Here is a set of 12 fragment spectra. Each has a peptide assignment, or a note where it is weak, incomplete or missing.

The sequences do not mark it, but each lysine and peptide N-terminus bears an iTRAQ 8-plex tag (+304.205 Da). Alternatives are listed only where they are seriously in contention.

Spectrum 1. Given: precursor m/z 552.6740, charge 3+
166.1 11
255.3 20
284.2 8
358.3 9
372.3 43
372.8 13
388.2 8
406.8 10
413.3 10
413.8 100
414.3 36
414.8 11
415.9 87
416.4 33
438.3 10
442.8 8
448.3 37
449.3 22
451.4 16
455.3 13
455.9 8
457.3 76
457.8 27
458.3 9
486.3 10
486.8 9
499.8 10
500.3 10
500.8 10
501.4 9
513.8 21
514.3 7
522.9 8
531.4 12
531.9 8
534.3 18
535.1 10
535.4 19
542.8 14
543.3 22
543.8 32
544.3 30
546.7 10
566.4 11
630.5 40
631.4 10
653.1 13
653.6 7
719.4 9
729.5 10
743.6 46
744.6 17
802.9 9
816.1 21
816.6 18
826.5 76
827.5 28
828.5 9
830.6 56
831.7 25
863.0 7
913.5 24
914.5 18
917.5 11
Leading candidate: unassigned

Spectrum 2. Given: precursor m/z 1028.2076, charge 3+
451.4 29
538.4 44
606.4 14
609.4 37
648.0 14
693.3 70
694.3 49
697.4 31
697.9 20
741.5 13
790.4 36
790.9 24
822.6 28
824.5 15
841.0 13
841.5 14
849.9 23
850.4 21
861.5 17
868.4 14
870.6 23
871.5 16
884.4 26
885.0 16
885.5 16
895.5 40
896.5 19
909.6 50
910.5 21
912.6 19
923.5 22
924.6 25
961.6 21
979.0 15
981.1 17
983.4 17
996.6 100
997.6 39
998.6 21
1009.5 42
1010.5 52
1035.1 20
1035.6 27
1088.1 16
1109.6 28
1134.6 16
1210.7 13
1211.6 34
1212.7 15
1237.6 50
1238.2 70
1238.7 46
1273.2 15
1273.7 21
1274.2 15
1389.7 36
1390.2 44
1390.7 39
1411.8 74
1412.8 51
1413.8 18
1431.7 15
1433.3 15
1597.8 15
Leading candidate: M(+15.99)SGDLSSNVTVSVTSSTISSNVASK
Estimated confidence: confident
Lower-ranked matches: none
What each peak is:
451.4 29 y1
538.4 44 y2
606.4 14 none
609.4 37 y3
648.0 14 none
693.3 70 none
694.3 49 none
697.4 31 none
697.9 20 none
741.5 13 none
790.4 36 b13-H2O^2+
790.9 24 none
822.6 28 y5
824.5 15 b5
841.0 13 b14-H2O^2+
841.5 14 none
849.9 23 b14^2+
850.4 21 none
861.5 17 none
868.4 14 none
870.6 23 none
871.5 16 none
884.4 26 b15-H2O^2+
885.0 16 none
885.5 16 none
895.5 40 none
896.5 19 none
909.6 50 y6
910.5 21 y6 isotope
912.6 19 none
923.5 22 none
924.6 25 none
961.6 21 none
979.0 15 none
981.1 17 none
983.4 17 none
996.6 100 y7
997.6 39 y7 isotope
998.6 21 none
1009.5 42 none
1010.5 52 none
1035.1 20 none
1035.6 27 none
1088.1 16 none
1109.6 28 y8
1134.6 16 none
1210.7 13 y9
1211.6 34 b9
1212.7 15 b9 isotope
1237.6 50 b22^2+
1238.2 70 none
1238.7 46 none
1273.2 15 none
1273.7 21 none
1274.2 15 none
1389.7 36 none
1390.2 44 none
1390.7 39 none
1411.8 74 b11
1412.8 51 b11 isotope
1413.8 18 none
1431.7 15 none
1433.3 15 none
1597.8 15 b13

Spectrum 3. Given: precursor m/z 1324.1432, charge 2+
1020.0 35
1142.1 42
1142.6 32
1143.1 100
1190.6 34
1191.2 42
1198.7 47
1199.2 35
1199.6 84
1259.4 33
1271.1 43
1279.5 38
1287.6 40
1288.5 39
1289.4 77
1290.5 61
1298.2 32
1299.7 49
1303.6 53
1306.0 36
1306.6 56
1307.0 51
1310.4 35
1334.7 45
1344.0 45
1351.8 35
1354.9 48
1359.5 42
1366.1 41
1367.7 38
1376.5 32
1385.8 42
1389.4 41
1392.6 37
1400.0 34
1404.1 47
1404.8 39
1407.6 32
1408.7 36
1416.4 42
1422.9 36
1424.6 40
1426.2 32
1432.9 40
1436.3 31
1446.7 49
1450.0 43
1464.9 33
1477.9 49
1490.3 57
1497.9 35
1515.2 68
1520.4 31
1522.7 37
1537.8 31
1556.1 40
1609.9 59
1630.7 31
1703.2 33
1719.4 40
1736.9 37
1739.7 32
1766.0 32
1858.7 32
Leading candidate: no confident match

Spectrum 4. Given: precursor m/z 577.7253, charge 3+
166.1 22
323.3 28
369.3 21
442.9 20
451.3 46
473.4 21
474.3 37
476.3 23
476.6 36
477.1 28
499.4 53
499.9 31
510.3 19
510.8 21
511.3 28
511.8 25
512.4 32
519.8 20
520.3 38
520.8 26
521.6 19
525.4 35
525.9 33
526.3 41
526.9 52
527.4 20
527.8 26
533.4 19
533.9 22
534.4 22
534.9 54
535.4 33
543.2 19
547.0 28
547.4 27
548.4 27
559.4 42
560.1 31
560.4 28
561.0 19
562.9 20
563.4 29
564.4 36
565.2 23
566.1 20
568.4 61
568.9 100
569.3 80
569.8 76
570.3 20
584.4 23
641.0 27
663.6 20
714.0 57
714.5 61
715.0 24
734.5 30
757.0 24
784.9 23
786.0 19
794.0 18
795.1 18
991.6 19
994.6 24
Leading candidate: KFLAVLK
Estimated confidence: fairly confident
Lower-ranked matches: none
What each peak is:
166.1 22 none
323.3 28 none
369.3 21 b1^2+
442.9 20 b2^2+
451.3 46 y1
473.4 21 none
474.3 37 none
476.3 23 none
476.6 36 none
477.1 28 none
499.4 53 b3^2+
499.9 31 none
510.3 19 none
510.8 21 none
511.3 28 none
511.8 25 none
512.4 32 none
519.8 20 none
520.3 38 none
520.8 26 none
521.6 19 none
525.4 35 none
525.9 33 none
526.3 41 none
526.9 52 none
527.4 20 none
527.8 26 none
533.4 19 none
533.9 22 none
534.4 22 none
534.9 54 b4^2+
535.4 33 none
543.2 19 none
547.0 28 none
547.4 27 y2-NH3
548.4 27 none
559.4 42 none
560.1 31 none
560.4 28 none
561.0 19 none
562.9 20 none
563.4 29 none
564.4 36 y2
565.2 23 none
566.1 20 none
568.4 61 none
568.9 100 none
569.3 80 none
569.8 76 none
570.3 20 none
584.4 23 b5^2+
641.0 27 b6^2+
663.6 20 y3
714.0 57 none
714.5 61 none
715.0 24 none
734.5 30 y4
757.0 24 none
784.9 23 none
786.0 19 none
794.0 18 none
795.1 18 none
991.6 19 none
994.6 24 y6

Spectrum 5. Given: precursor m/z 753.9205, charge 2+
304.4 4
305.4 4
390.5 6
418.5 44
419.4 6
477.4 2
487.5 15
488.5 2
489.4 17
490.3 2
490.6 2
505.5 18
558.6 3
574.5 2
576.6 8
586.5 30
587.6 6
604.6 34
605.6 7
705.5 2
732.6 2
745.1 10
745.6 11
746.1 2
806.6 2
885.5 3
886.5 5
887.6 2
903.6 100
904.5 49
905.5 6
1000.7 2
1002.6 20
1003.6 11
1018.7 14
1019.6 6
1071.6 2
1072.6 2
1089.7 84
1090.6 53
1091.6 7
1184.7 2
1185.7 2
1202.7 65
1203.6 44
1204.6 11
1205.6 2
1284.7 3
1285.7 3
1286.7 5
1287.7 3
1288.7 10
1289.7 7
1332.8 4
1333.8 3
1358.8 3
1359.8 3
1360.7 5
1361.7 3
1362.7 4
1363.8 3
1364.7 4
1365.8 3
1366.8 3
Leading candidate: LSVPTSEWQR
Estimated confidence: fairly confident
Lower-ranked matches: none
What each peak is:
304.4 4 none
305.4 4 none
390.5 6 a1
418.5 44 b1
419.4 6 b1 isotope
477.4 2 a2
487.5 15 b2-H2O
488.5 2 b2-H2O isotope
489.4 17 y3
490.3 2 y3 isotope
490.6 2 none
505.5 18 b2
558.6 3 none
574.5 2 none
576.6 8 a3
586.5 30 b3-H2O
587.6 6 b3-H2O isotope
604.6 34 b3
605.6 7 b3 isotope
705.5 2 y5
732.6 2 none
745.1 10 precursor-H2O^2+
745.6 11 none
746.1 2 none
806.6 2 y6
885.5 3 y7-H2O
886.5 5 y7-NH3
887.6 2 y7-NH3 isotope
903.6 100 y7
904.5 49 y7 isotope
905.5 6 none
1000.7 2 b7-H2O
1002.6 20 y8
1003.6 11 y8 isotope
1018.7 14 b7
1019.6 6 b7 isotope
1071.6 2 y9-H2O
1072.6 2 y9-NH3
1089.7 84 y9
1090.6 53 y9 isotope
1091.6 7 none
1184.7 2 none
1185.7 2 none
1202.7 65 none
1203.6 44 none
1204.6 11 none
1205.6 2 none
1284.7 3 none
1285.7 3 none
1286.7 5 none
1287.7 3 none
1288.7 10 none
1289.7 7 none
1332.8 4 b9
1333.8 3 b9 isotope
1358.8 3 none
1359.8 3 none
1360.7 5 none
1361.7 3 none
1362.7 4 none
1363.8 3 none
1364.7 4 none
1365.8 3 none
1366.8 3 none

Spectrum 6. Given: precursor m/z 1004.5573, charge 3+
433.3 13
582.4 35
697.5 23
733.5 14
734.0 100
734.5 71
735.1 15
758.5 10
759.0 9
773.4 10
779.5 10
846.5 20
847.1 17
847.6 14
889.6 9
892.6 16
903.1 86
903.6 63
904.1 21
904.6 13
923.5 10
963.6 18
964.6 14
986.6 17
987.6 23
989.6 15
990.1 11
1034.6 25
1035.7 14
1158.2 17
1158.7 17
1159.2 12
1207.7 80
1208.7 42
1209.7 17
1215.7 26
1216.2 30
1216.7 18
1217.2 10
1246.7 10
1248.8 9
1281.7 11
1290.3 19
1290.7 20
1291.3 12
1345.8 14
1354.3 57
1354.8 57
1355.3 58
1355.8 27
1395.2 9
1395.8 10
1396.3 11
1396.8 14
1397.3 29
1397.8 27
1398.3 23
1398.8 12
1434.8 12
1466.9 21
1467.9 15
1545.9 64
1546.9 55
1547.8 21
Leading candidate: QSSTALAAKPGALPANLDDMK
Estimated confidence: confident
Lower-ranked matches: none
What each peak is:
433.3 13 b1
582.4 35 y2
697.5 23 y3
733.5 14 none
734.0 100 b9^2+
734.5 71 none
735.1 15 none
758.5 10 none
759.0 9 none
773.4 10 y12^2+
779.5 10 b5
846.5 20 b12^2+
847.1 17 none
847.6 14 none
889.6 9 none
892.6 16 b6
903.1 86 b13^2+
903.6 63 none
904.1 21 none
904.6 13 none
923.5 10 none
963.6 18 b7
964.6 14 b7 isotope
986.6 17 none
987.6 23 none
989.6 15 y13^2+
990.1 11 none
1034.6 25 b8
1035.7 14 b8 isotope
1158.2 17 b18^2+
1158.7 17 none
1159.2 12 none
1207.7 80 y8
1208.7 42 y8 isotope
1209.7 17 none
1215.7 26 b19^2+
1216.2 30 none
1216.7 18 none
1217.2 10 none
1246.7 10 y19^2+
1248.8 9 none
1281.7 11 none
1290.3 19 y20^2+
1290.7 20 none
1291.3 12 none
1345.8 14 none
1354.3 57 none
1354.8 57 none
1355.3 58 none
1355.8 27 none
1395.2 9 none
1395.8 10 none
1396.3 11 none
1396.8 14 none
1397.3 29 none
1397.8 27 none
1398.3 23 none
1398.8 12 none
1434.8 12 none
1466.9 21 b9
1467.9 15 b9 isotope
1545.9 64 y12
1546.9 55 y12 isotope
1547.8 21 none

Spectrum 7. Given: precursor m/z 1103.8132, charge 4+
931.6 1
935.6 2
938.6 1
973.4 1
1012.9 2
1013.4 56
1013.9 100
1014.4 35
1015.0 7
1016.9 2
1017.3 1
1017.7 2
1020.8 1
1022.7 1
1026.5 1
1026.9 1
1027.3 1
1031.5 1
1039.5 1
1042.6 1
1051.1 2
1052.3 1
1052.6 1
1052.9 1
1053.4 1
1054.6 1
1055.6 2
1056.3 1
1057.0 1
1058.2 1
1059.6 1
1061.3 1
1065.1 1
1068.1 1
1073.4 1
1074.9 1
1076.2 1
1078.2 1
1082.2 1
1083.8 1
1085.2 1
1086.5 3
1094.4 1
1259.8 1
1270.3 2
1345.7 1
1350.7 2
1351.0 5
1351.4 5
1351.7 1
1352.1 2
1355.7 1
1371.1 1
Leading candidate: unknown

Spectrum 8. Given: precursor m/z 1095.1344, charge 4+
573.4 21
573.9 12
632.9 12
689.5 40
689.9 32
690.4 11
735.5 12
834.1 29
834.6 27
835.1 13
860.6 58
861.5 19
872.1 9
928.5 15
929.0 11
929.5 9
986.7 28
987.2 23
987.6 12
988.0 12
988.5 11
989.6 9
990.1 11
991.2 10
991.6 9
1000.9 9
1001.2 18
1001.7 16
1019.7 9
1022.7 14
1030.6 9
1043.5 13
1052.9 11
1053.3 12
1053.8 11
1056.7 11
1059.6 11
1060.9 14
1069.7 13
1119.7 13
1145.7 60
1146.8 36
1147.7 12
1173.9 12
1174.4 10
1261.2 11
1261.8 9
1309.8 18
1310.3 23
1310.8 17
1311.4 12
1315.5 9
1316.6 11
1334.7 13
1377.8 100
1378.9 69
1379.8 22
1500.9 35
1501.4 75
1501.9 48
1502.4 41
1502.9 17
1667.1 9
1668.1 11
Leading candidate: ASPATQPPPLLPPSTPGPDATVVGSAPTPLLPPSATAAVK
Estimated confidence: tentative
Lower-ranked matches: none
What each peak is:
573.4 21 y9^2+
573.9 12 none
632.9 12 none
689.5 40 b11^2+
689.9 32 none
690.4 11 none
735.5 12 none
834.1 29 y14^2+
834.6 27 none
835.1 13 none
860.6 58 b6
861.5 19 b6 isotope
872.1 9 none
928.5 15 none
929.0 11 none
929.5 9 none
986.7 28 none
987.2 23 none
987.6 12 none
988.0 12 none
988.5 11 none
989.6 9 none
990.1 11 none
991.2 10 none
991.6 9 none
1000.9 9 none
1001.2 18 none
1001.7 16 none
1019.7 9 none
1022.7 14 none
1030.6 9 y8-H2O
1043.5 13 none
1052.9 11 none
1053.3 12 none
1053.8 11 none
1056.7 11 none
1059.6 11 none
1060.9 14 none
1069.7 13 none
1119.7 13 none
1145.7 60 y9
1146.8 36 y9 isotope
1147.7 12 none
1173.9 12 none
1174.4 10 none
1261.2 11 y24^2+
1261.8 9 none
1309.8 18 y25^2+
1310.3 23 none
1310.8 17 none
1311.4 12 none
1315.5 9 none
1316.6 11 none
1334.7 13 none
1377.8 100 b11
1378.9 69 b11 isotope
1379.8 22 none
1500.9 35 y29^2+
1501.4 75 none
1501.9 48 none
1502.4 41 none
1502.9 17 none
1667.1 9 y14
1668.1 11 y14 isotope

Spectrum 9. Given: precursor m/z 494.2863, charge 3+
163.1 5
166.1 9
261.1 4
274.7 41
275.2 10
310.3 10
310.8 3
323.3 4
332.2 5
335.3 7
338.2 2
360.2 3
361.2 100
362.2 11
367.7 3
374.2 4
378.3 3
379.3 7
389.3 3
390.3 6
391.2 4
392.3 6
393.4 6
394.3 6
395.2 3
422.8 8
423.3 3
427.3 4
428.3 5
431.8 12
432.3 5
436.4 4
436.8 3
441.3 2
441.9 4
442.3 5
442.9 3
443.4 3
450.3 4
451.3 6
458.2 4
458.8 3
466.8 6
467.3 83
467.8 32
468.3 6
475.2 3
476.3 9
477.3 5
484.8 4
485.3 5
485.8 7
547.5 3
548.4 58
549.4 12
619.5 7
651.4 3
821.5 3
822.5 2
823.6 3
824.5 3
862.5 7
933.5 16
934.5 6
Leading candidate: LNDSQAPK
Estimated confidence: leaning
Lower-ranked matches: none
What each peak is:
163.1 5 none
166.1 9 none
261.1 4 none
274.7 41 y2^2+
275.2 10 none
310.3 10 y3^2+
310.8 3 none
323.3 4 none
332.2 5 none
335.3 7 none
338.2 2 none
360.2 3 none
361.2 100 none
362.2 11 none
367.7 3 b4^2+
374.2 4 y4^2+
378.3 3 none
379.3 7 none
389.3 3 none
390.3 6 a1
391.2 4 none
392.3 6 none
393.4 6 none
394.3 6 none
395.2 3 none
422.8 8 none
423.3 3 none
427.3 4 none
428.3 5 none
431.8 12 b5^2+
432.3 5 none
436.4 4 none
436.8 3 none
441.3 2 none
441.9 4 none
442.3 5 none
442.9 3 none
443.4 3 none
450.3 4 none
451.3 6 y1
458.2 4 none
458.8 3 none
466.8 6 none
467.3 83 b6^2+
467.8 32 none
468.3 6 none
475.2 3 y6^2+
476.3 9 none
477.3 5 none
484.8 4 none
485.3 5 none
485.8 7 none
547.5 3 none
548.4 58 y2
549.4 12 y2 isotope
619.5 7 none
651.4 3 none
821.5 3 none
822.5 2 none
823.6 3 none
824.5 3 none
862.5 7 b5
933.5 16 b6
934.5 6 b6 isotope

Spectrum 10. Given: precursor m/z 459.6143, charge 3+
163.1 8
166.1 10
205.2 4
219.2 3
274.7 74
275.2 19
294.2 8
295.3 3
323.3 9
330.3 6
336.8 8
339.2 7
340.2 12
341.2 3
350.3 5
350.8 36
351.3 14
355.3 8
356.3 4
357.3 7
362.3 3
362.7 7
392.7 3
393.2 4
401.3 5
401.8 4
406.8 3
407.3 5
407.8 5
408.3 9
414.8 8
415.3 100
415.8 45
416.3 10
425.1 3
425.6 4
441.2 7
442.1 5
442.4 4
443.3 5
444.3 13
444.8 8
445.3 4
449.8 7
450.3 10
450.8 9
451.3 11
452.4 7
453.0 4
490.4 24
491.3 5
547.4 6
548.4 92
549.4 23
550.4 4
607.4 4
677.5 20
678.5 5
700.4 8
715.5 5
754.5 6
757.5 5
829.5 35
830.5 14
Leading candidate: GQPLEPK
Estimated confidence: leaning
Lower-ranked matches: none
What each peak is:
163.1 8 none
166.1 10 none
205.2 4 none
219.2 3 none
274.7 74 y2^2+
275.2 19 none
294.2 8 none
295.3 3 none
323.3 9 none
330.3 6 none
336.8 8 none
339.2 7 none
340.2 12 none
341.2 3 none
350.3 5 none
350.8 36 b4^2+
351.3 14 none
355.3 8 none
356.3 4 none
357.3 7 none
362.3 3 b1
362.7 7 none
392.7 3 none
393.2 4 none
401.3 5 none
401.8 4 none
406.8 3 none
407.3 5 none
407.8 5 none
408.3 9 none
414.8 8 none
415.3 100 b5^2+
415.8 45 none
416.3 10 none
425.1 3 none
425.6 4 none
441.2 7 none
442.1 5 none
442.4 4 none
443.3 5 none
444.3 13 y5^2+
444.8 8 none
445.3 4 none
449.8 7 none
450.3 10 none
450.8 9 none
451.3 11 y1
452.4 7 none
453.0 4 none
490.4 24 b2
491.3 5 b2 isotope
547.4 6 none
548.4 92 y2
549.4 23 y2 isotope
550.4 4 none
607.4 4 none
677.5 20 y3
678.5 5 y3 isotope
700.4 8 b4
715.5 5 none
754.5 6 none
757.5 5 none
829.5 35 b5
830.5 14 b5 isotope

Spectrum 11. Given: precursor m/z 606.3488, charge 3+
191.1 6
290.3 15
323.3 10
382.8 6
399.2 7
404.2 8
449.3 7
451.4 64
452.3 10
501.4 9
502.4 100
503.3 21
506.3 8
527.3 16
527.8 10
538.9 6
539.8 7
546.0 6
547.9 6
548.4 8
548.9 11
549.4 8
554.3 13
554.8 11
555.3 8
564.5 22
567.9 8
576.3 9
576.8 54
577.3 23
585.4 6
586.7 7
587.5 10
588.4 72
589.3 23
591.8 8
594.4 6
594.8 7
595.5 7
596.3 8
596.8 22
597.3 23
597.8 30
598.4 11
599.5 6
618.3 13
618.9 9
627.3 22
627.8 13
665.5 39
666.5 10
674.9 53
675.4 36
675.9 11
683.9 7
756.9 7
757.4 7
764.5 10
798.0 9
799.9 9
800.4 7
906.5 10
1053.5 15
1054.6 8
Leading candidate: TAAENDFVTLK
Estimated confidence: fairly confident
Lower-ranked matches: none
What each peak is:
191.1 6 none
290.3 15 none
323.3 10 none
382.8 6 y4^2+
399.2 7 none
404.2 8 none
449.3 7 a2
451.4 64 y1
452.3 10 y1 isotope
501.4 9 none
502.4 100 none
503.3 21 none
506.3 8 none
527.3 16 b7^2+
527.8 10 none
538.9 6 none
539.8 7 none
546.0 6 none
547.9 6 none
548.4 8 b3
548.9 11 none
549.4 8 none
554.3 13 none
554.8 11 none
555.3 8 none
564.5 22 y2
567.9 8 b8-H2O^2+
576.3 9 none
576.8 54 b8^2+
577.3 23 none
585.4 6 none
586.7 7 none
587.5 10 none
588.4 72 none
589.3 23 none
591.8 8 none
594.4 6 none
594.8 7 none
595.5 7 none
596.3 8 none
596.8 22 none
597.3 23 none
597.8 30 none
598.4 11 none
599.5 6 none
618.3 13 b9-H2O^2+
618.9 9 none
627.3 22 b9^2+
627.8 13 none
665.5 39 y3
666.5 10 y3 isotope
674.9 53 b10-H2O^2+
675.4 36 none
675.9 11 none
683.9 7 b10^2+
756.9 7 none
757.4 7 none
764.5 10 y4
798.0 9 none
799.9 9 none
800.4 7 none
906.5 10 b6
1053.5 15 b7
1054.6 8 b7 isotope

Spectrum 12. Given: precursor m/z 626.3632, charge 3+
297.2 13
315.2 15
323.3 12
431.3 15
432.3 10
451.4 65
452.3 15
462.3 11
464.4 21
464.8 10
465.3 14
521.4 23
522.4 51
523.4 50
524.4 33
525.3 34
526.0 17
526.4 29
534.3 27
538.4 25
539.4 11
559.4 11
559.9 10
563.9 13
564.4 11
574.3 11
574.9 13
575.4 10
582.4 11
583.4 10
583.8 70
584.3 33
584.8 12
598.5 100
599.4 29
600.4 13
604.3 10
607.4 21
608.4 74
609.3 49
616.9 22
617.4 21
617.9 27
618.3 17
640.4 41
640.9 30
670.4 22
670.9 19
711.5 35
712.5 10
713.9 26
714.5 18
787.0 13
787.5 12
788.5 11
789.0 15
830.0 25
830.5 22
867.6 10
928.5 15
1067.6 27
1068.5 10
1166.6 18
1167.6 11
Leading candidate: AFGEDSVGVIFK
Estimated confidence: confident
Lower-ranked matches: none
What each peak is:
297.2 13 none
315.2 15 none
323.3 12 none
431.3 15 none
432.3 10 none
451.4 65 y1
452.3 15 y1 isotope
462.3 11 none
464.4 21 none
464.8 10 none
465.3 14 none
521.4 23 none
522.4 51 none
523.4 50 none
524.4 33 none
525.3 34 b8-H2O^2+
526.0 17 none
526.4 29 none
534.3 27 b8^2+
538.4 25 none
539.4 11 none
559.4 11 none
559.9 10 none
563.9 13 none
564.4 11 none
574.3 11 none
574.9 13 b9-H2O^2+
575.4 10 none
582.4 11 none
583.4 10 none
583.8 70 b9^2+
584.3 33 none
584.8 12 none
598.5 100 y2
599.4 29 y2 isotope
600.4 13 none
604.3 10 none
607.4 21 none
608.4 74 none
609.3 49 none
616.9 22 none
617.4 21 none
617.9 27 none
618.3 17 none
640.4 41 b10^2+
640.9 30 none
670.4 22 none
670.9 19 none
711.5 35 y3
712.5 10 y3 isotope
713.9 26 b11^2+
714.5 18 none
787.0 13 none
787.5 12 none
788.5 11 none
789.0 15 none
830.0 25 none
830.5 22 none
867.6 10 y5
928.5 15 none
1067.6 27 b8
1068.5 10 b8 isotope
1166.6 18 b9
1167.6 11 b9 isotope

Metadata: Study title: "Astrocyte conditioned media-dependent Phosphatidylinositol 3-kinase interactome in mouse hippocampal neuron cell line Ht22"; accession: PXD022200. This sample is of Mus musculus origin. The study asks which proteins bind neuronal PI3K in response to astrocyte-secreted signals. Conditions of this sample: strain: Ht22; material: cells; extract: PI3K p85 immunoprecipitate; mixed channels: astrocyte conditioned media x3, cell-free media x3, blocking-peptide negative control. Proteolysis: trypsin. Note that the data were acquired on Orbitrap Fusion with CID fragmentation. The fragment scans are low resolution (about ±0.5 m/z).